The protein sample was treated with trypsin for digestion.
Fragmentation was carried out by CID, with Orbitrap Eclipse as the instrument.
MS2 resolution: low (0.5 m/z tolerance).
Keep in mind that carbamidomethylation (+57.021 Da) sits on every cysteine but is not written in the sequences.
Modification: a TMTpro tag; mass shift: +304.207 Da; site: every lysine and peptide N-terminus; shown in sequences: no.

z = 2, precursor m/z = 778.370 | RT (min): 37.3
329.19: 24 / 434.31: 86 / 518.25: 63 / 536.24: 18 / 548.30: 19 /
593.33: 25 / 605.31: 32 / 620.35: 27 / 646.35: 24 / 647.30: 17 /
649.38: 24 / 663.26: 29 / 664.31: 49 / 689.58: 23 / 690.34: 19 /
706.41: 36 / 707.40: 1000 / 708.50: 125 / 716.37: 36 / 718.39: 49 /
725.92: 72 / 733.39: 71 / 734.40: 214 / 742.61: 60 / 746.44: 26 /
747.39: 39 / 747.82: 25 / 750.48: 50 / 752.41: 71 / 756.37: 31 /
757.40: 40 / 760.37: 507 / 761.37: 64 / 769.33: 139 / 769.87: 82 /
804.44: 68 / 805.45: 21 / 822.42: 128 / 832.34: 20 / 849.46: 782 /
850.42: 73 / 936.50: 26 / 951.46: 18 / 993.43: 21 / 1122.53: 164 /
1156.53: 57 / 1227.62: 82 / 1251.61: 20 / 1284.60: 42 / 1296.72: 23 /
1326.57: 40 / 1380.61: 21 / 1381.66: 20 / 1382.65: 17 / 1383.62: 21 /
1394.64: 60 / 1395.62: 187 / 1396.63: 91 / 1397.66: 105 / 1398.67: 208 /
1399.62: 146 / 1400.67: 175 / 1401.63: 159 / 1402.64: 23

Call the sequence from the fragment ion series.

Given a precursor m/z of 778.370 and a charge of 2+, the neutral mass equals 1554.725 Da.

We read the y series from the C-terminus, starting from water plus a proton (19.018):
y 329.19: +310.17 = a gap consistent with F + Y, or M(+15.99) + Y
y 620.35: +291.16 = a gap consistent with C(+57.02) + M, or Q + Y
y 707.40: +87.05 = S
y 822.42: +115.02 = D
y 951.46: +129.04 = E
y 1122.53: +171.07 = a gap consistent with G + N
Spacing between the final y ion and MH+: 433.20 = E with the terminal +304.21

Reading the b ions from the N-terminus, with a proton (1.007) as the start:
b1 434.31: +433.30 = E with the terminal +304.21
b3 605.31: +171.00 = a gap consistent with G + N
b4 734.40: +129.09 = E
b5 849.46: +115.06 = D
b6 936.50: +87.04 = S
b7 993.43: +56.93 = G
b8 1156.53: +163.10 = Y
b9 1227.62: +71.09 = A
b10 1284.60: +56.98 = G
b11 1381.66: +97.06 = P
Gap from the last b ion to MH+ - H2O: 156.06 = R

The steps fix E{171.00}EDSGYAGPR, where a mass stands for residues that they leave open.

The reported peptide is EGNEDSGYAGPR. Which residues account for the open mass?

171.00 Da is GN, whose residues add up to 171.064.
Total: 1554.724 Da calculated, 1554.725 Da from the precursor.

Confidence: confident
Identified fragments:
| m/z | ion |
|---|---|
| 329.19 | y3 |
| 620.35 | y6 |
| 707.40 | y7 |
| 822.42 | y8 |
| 951.46 | y9 |
| 1122.53 | y11 |
| 434.31 | b1 |
| 605.31 | b3 |
| 734.40 | b4 |
| 849.46 | b5 |
| 936.50 | b6 |
| 993.43 | b7 |
| 1156.53 | b8 |
| 1227.62 | b9 |
| 1284.60 | b10 |
| 1381.66 | b11 |
| 804.44 | y8-H2O |
| 716.37 | b4-H2O |
| 832.34 | b5-NH3 |
| 706.41 | a4 |
| 769.33 | precursor-H2O 2+ |
| 708.50 | y7 isotope |
| 850.42 | b5 isotope |
| 1382.65 | b11 isotope |